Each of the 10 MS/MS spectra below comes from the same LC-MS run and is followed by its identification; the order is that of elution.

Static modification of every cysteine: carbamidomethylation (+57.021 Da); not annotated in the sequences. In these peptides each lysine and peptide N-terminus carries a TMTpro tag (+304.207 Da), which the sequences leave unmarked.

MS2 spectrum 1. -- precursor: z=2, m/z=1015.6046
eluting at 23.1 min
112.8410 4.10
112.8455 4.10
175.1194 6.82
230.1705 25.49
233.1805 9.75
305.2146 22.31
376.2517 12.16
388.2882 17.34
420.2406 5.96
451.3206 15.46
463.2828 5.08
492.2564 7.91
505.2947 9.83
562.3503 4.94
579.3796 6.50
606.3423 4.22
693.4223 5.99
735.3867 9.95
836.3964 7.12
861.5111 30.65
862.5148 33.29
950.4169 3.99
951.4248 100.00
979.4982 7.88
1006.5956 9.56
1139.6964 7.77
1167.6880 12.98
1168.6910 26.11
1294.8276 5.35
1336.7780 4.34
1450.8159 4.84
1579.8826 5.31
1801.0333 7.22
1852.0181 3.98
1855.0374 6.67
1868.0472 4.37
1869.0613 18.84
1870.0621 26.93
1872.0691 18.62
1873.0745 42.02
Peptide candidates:
* AETEKPANQK picked at isotope +2 [99%]
Modifications: only the fixed ones | Formula: C70[13C]21H153N17[15N]6O27 | Theoretical neutral mass: 2027.1833 Da | Precursor neutral mass: 2029.195 Da (M+2 peak)
Explained peaks: 451.3206 = y(1) | 579.3796 = y(2) | 693.4223 = y(3) | 861.5111 = y(5) | 376.2517 = b(1) | 505.2947 = b(2) | 606.3423 = b(3) | 735.3867 = b(4) | 1167.6880 = b(5) | 562.3503 = y(2)-NH3 | 1139.6964 = a(5) | 305.2146 = whole tag | 862.5148 = y(5) iso1 | 1168.6910 = b(5) iso1

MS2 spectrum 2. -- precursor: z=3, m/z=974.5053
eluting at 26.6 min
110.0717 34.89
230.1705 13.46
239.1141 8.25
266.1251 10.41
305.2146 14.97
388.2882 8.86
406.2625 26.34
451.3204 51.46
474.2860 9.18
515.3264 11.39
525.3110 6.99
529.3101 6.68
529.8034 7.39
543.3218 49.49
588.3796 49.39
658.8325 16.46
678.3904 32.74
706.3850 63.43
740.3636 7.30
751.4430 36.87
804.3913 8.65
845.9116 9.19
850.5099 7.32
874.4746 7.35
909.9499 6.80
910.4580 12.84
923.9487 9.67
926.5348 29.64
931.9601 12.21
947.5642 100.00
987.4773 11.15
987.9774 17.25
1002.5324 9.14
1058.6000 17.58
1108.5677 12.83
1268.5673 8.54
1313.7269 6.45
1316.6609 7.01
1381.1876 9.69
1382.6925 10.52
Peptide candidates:
* THYPAQQGEYQTHQPVYHK picked at isotope +1 [98%]
Modifications: only the fixed ones | Formula: C120[13C]14H196N32[15N]4O37 | Theoretical neutral mass: 2919.4913 Da | Precursor neutral mass: 2920.494 Da (M+1 peak)
Explained peaks: 451.3204 = y(1) | 588.3796 = y(2) | 751.4430 = y(3) | 850.5099 = y(4) | 947.5642 = y(5) | 474.2860 = y(5) 2+ | 1313.7269 = y(8) | 406.2625 = b(1) | 543.3218 = b(2) | 706.3850 = b(3) | 874.4746 = b(5) | 1002.5324 = b(6) | 1316.6609 = b(9) | 658.8325 = b(9) 2+ | 740.3636 = b(10) 2+ | 804.3913 = b(11) 2+ | 987.4773 = b(14) 2+ | 1058.6000 = y(6)-NH3 | 529.8034 = y(6)-NH3 2+ | 525.3110 = b(2)-H2O | 845.9116 = b(12)-H2O 2+ | 515.3264 = a(2) | 678.3904 = a(3) | 239.1141 = TH internal | 266.1251 = HQ internal | 110.0717 = imm(H) | 305.2146 = whole tag | 987.9774 = b(14) 2+ iso1

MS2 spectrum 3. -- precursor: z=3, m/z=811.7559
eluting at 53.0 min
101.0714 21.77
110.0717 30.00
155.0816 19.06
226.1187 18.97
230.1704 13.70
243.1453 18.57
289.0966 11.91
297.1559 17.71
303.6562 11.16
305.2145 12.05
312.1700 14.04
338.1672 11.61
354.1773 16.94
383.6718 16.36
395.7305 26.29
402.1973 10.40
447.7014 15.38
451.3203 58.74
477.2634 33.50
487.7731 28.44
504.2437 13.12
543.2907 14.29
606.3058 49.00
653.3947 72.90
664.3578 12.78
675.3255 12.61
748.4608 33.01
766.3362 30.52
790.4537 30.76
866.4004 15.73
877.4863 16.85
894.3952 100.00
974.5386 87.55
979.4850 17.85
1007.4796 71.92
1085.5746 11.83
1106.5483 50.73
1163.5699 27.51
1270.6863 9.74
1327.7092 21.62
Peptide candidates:
* GDECQLVGPAQPSHW(+15.99)K [90%]
Modifications: oxidation on W15 | Formula: C94[13C]14H167N25[15N]4O32S | Theoretical neutral mass: 2432.2404 Da | Mass error: +2.3 ppm | Precursor neutral mass: 2432.246 Da
Explained peaks: 451.3203 = y(1) | 653.3947 = y(2) | 790.4537 = y(3) | 395.7305 = y(3) 2+ | 877.4863 = y(4) | 974.5386 = y(5) | 487.7731 = y(5) 2+ | 1270.6863 = y(8) | 1327.7092 = y(9) | 664.3578 = y(9) 2+ | 477.2634 = b(2) | 606.3058 = b(3) | 766.3362 = b(4) | 894.3952 = b(5) | 1007.4796 = b(6) | 1106.5483 = b(7) | 1163.5699 = b(8) | 1085.5746 = y(6)-NH3 | 543.2907 = y(6)-NH3 2+ | 866.4004 = a(5) | 979.4850 = a(6) | 155.0816 = GP internal | 226.1187 = QP internal | 289.0966 = CQ internal | 297.1559 = PAQ internal | 354.1773 = GPAQ internal | 101.0714 = imm(Q) | 110.0717 = imm(H) | 305.2145 = whole tag

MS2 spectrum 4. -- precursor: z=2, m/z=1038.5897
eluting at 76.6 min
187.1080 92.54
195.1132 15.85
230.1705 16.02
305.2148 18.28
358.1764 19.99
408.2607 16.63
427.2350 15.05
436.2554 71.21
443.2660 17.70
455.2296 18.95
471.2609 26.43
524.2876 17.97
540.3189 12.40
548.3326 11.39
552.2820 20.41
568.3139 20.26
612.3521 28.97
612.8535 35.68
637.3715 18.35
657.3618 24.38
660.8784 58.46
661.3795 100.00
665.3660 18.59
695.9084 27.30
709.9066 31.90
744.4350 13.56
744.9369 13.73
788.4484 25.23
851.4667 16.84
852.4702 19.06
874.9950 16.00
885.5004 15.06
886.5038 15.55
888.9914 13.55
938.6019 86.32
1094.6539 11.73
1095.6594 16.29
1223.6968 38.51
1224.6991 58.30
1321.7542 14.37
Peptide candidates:
* MPEKEPPPPYLPA picked at isotope +2 [99%]
Modifications: only the fixed ones | Formula: C85[13C]14H154N16[15N]4O25S | Theoretical neutral mass: 2073.1466 Da | Precursor neutral mass: 2075.165 Da (M+2 peak)
Explained peaks: 187.1080 = y(2) | 657.3618 = y(6) | 851.4667 = y(8) | 436.2554 = b(1) | 1094.6539 = b(4) | 1223.6968 = b(5) | 660.8784 = b(6) 2+ | 408.2607 = a(1) | 358.1764 = PPY internal | 455.2296 = PPPY internal | 471.2609 = PPYL internal | 552.2820 = PPPPY internal | 568.3139 = PPPYL internal | 665.3660 = PPPPYL internal | 788.4484 = PEKE internal | 885.5004 = PEKEP internal | 305.2148 = whole tag | 661.3795 = b(6) 2+ iso1 | 852.4702 = y(8) iso1 | 886.5038 = PEKEP internal iso1 | 1095.6594 = b(4) iso1 | 1224.6991 = b(5) iso1

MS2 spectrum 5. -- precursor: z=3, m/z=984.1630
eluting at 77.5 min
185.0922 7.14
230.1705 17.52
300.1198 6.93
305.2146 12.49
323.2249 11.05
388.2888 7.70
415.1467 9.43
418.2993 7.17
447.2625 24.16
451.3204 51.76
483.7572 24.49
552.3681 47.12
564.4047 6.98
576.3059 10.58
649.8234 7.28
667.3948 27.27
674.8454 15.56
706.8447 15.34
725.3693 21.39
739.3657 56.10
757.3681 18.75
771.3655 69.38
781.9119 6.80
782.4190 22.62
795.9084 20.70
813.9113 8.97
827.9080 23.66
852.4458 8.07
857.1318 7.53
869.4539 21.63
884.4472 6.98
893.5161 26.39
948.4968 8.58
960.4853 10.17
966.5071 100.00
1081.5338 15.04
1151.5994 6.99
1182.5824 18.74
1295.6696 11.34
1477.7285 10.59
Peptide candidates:
* RGLFDEEM(+15.99)NEILTDPSDDTK picked at isotope +1 [99%]
Modifications: oxidation on M8 | Formula: C113[13C]14H203N27[15N]4O46S | Theoretical neutral mass: 2948.4570 Da | Precursor neutral mass: 2949.467 Da (M+1 peak)
Explained peaks: 451.3204 = y(1) | 552.3681 = y(2) | 667.3948 = y(3) | 782.4190 = y(4) | 869.4539 = y(5) | 966.5071 = y(6) | 483.7572 = y(6) 2+ | 1081.5338 = y(7) | 1182.5824 = y(8) | 1295.6696 = y(9) | 893.5161 = b(5) | 447.2625 = b(5) 2+ | 1151.5994 = b(7) | 576.3059 = b(7) 2+ | 649.8234 = b(8) 2+ | 706.8447 = b(9) 2+ | 771.3655 = b(10) 2+ | 827.9080 = b(11) 2+ | 884.4472 = b(12) 2+ | 948.4968 = y(6)-H2O | 1477.7285 = b(10)-CH4SO | 185.0922 = PS internal | 300.1198 = DPS internal | 415.1467 = DPSD internal | 305.2146 = whole tag

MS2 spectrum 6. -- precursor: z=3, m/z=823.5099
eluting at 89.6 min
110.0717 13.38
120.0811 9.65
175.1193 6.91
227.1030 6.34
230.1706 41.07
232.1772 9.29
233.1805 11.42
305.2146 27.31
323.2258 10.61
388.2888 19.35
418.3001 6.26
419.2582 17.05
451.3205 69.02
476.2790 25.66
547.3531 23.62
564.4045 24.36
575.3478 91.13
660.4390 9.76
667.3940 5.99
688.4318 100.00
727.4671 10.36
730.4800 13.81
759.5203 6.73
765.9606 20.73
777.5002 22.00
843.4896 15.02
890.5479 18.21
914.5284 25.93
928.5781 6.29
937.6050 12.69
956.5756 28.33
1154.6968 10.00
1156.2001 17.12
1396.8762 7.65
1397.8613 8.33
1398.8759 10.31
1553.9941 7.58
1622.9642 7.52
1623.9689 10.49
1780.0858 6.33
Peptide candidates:
* NGVIPEPSKLPYIK picked at isotope +1 [99%]
Modifications: only the fixed ones | Formula: C97[13C]21H194N20[15N]6O29 | Theoretical neutral mass: 2466.5032 Da | Precursor neutral mass: 2467.508 Da (M+1 peak)
Explained peaks: 451.3205 = y(1) | 564.4045 = y(2) | 727.4671 = y(3) | 937.6050 = y(5) | 1553.9941 = y(8) | 777.5002 = y(8) 2+ | 1780.0858 = y(10) | 890.5479 = y(10) 2+ | 419.2582 = b(1) | 476.2790 = b(2) | 575.3478 = b(3) | 688.4318 = b(4) | 914.5284 = b(6) | 765.9606 = b(9) 2+ | 547.3531 = a(3) | 660.4390 = a(4) | 227.1030 = PE internal | 730.4800 = PSKL internal | 843.4896 = PEPSK internal | 956.5756 = PEPSKL internal | 305.2146 = whole tag

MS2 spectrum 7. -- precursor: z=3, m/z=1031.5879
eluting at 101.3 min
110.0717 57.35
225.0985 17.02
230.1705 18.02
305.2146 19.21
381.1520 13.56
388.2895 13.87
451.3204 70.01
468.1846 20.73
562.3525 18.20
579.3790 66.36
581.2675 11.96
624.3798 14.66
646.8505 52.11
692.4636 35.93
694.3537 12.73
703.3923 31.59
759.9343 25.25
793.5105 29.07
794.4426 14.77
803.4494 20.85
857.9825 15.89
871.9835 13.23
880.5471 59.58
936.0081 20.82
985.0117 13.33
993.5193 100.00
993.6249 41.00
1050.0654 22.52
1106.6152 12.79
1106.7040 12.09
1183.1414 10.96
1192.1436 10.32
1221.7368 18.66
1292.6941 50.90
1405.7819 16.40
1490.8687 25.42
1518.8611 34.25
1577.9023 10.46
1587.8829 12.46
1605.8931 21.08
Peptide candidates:
* YRPQTLNDLISHQDILSTIQK picked at isotope +1 [99%]
Modifications: only the fixed ones | Formula: C125[13C]14H229N33[15N]4O41 | Theoretical neutral mass: 3090.7323 Da | Precursor neutral mass: 3091.742 Da (M+1 peak)
Explained peaks: 451.3204 = y(1) | 579.3790 = y(2) | 692.4636 = y(3) | 793.5105 = y(4) | 880.5471 = y(5) | 993.6249 = y(6) | 1106.7040 = y(7) | 1221.7368 = y(8) | 624.3798 = b(2) | 1292.6941 = b(8) | 646.8505 = b(8) 2+ | 1405.7819 = b(9) | 703.3923 = b(9) 2+ | 1518.8611 = b(10) | 759.9343 = b(10) 2+ | 1605.8931 = b(11) | 803.4494 = b(11) 2+ | 871.9835 = b(12) 2+ | 936.0081 = b(13) 2+ | 993.5193 = b(14) 2+ | 1050.0654 = b(15) 2+ | 1106.6152 = b(16) 2+ | 562.3525 = y(2)-NH3 | 1587.8829 = b(11)-H2O | 794.4426 = b(11)-H2O 2+ | 985.0117 = b(14)-NH3 2+ | 1192.1436 = b(18)-NH3 2+ | 1490.8687 = a(10) | 1577.9023 = a(11) | 225.0985 = SH internal | 381.1520 = HQD internal | 468.1846 = SHQD internal | 110.0717 = imm(H) | 305.2146 = whole tag

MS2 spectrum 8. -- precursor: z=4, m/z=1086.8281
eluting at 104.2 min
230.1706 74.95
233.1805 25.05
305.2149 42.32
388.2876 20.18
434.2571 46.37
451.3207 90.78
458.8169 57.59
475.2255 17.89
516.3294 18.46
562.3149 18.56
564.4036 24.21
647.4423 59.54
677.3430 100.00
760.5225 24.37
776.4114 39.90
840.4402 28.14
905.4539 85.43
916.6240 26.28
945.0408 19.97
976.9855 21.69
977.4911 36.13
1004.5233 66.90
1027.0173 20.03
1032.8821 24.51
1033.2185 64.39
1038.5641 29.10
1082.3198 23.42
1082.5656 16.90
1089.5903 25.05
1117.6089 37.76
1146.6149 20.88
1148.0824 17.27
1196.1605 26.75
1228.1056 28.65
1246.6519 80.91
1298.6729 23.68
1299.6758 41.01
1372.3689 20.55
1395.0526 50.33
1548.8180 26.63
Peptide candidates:
* EQDVEVLEPLKCELVSGESTGNCEDRLPVK picked at isotope +2 [99%]
Modifications: only the fixed ones | Formula: C167[13C]21H312N42[15N]6O63S2 | Theoretical neutral mass: 4341.2654 Da | Precursor neutral mass: 4343.283 Da (M+2 peak)
Explained peaks: 451.3207 = y(1) | 647.4423 = y(3) | 760.5225 = y(4) | 916.6240 = y(5) | 458.8169 = y(5) 2+ | 516.3294 = y(6) 2+ | 840.4402 = y(12) 2+ | 976.9855 = y(15) 2+ | 1548.8180 = y(22) 2+ | 1032.8821 = y(22) 3+ | 1146.6149 = y(25) 3+ | 434.2571 = b(1) | 562.3149 = b(2) | 677.3430 = b(3) | 776.4114 = b(4) | 905.4539 = b(5) | 1004.5233 = b(6) | 1117.6089 = b(7) | 1246.6519 = b(8) | 945.0408 = b(11) 2+ | 1089.5903 = b(13) 2+ | 305.2149 = whole tag | 977.4911 = y(15) 2+ iso1 | 1033.2185 = y(22) 3+ iso1

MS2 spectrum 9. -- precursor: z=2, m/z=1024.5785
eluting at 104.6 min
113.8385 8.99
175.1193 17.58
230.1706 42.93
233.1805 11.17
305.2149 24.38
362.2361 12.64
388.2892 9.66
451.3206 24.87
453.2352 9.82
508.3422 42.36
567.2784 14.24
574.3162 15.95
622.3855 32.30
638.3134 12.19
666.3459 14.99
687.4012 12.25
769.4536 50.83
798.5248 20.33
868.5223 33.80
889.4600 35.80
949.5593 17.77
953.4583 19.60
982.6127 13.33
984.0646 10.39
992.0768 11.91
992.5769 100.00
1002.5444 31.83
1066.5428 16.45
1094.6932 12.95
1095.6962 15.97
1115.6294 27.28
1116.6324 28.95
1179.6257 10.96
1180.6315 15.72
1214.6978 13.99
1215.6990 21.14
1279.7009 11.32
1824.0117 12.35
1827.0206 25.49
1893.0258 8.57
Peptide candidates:
* GM(+15.99)ELSDLIVFNGK picked at isotope +1 [99%]
Modifications: oxidation on M2 | Formula: C79[13C]14H153N17[15N]4O27S | Theoretical neutral mass: 2046.1317 Da | Precursor neutral mass: 2047.142 Da (M+1 peak)
Explained peaks: 451.3206 = y(1) | 508.3422 = y(2) | 622.3855 = y(3) | 769.4536 = y(4) | 868.5223 = y(5) | 1094.6932 = y(7) | 362.2361 = b(1) | 638.3134 = b(3) | 953.4583 = b(6) | 1066.5428 = b(7) | 1179.6257 = b(8) | 574.3162 = b(3)-CH4SO | 687.4012 = b(4)-CH4SO | 889.4600 = b(6)-CH4SO | 1002.5444 = b(7)-CH4SO | 1115.6294 = b(8)-CH4SO | 1214.6978 = b(9)-CH4SO | 992.0768 = prec-CH4SO 2+ | 305.2149 = whole tag | 992.5769 = prec-CH4SO 2+ iso1 | 1095.6962 = y(7) iso1 | 1116.6324 = b(8)-CH4SO iso1 | 1180.6315 = b(8) iso1 | 1215.6990 = b(9)-CH4SO iso1

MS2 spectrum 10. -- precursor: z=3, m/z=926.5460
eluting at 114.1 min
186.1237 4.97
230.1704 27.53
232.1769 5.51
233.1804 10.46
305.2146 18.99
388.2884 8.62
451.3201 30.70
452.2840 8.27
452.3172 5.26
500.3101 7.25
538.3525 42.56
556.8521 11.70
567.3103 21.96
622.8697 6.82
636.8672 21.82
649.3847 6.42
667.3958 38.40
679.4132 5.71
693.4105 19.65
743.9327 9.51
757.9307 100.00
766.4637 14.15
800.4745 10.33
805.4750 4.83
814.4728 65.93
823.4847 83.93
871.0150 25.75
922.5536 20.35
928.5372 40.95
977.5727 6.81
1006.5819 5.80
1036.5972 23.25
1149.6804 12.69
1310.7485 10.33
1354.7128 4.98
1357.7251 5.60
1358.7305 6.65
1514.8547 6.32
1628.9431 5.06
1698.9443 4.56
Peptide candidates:
* FDKLCLELLNVGVESK picked at isotope +1 [99%]
Modifications: only the fixed ones | Formula: C107[13C]21H213N23[15N]6O35S | Theoretical neutral mass: 2775.6026 Da | Precursor neutral mass: 2776.616 Da (M+1 peak)
Explained peaks: 451.3201 = y(1) | 538.3525 = y(2) | 667.3958 = y(3) | 766.4637 = y(4) | 823.4847 = y(5) | 922.5536 = y(6) | 1036.5972 = y(7) | 1149.6804 = y(8) | 452.2840 = b(1) | 567.3103 = b(2) | 500.3101 = b(3) 2+ | 556.8521 = b(4) 2+ | 636.8672 = b(5) 2+ | 693.4105 = b(6) 2+ | 1514.8547 = b(7) | 757.9307 = b(7) 2+ | 814.4728 = b(8) 2+ | 871.0150 = b(9) 2+ | 977.5727 = b(11) 2+ | 649.3847 = y(3)-H2O | 805.4750 = y(5)-H2O | 305.2146 = whole tag

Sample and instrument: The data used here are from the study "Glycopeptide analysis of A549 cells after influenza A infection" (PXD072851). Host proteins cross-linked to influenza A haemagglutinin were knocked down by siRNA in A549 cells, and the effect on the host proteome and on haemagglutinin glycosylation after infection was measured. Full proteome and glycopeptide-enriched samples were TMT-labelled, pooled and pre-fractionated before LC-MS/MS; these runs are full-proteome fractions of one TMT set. Cells lysed in strong lysis buffer, trypsin digestion, TMT labelling, glycopeptide enrichment with phenylboronic acid beads (glyco proteome), off-line pre-fractionation, nano-LC-MS/MS on Orbitrap (Q Exactive Plus / Exploris 480). Sample details: organism: Homo sapiens; influenza A virus; strain: A549; material: cells; fraction: F13. Digest: trypsin. Dissociation method: HCD.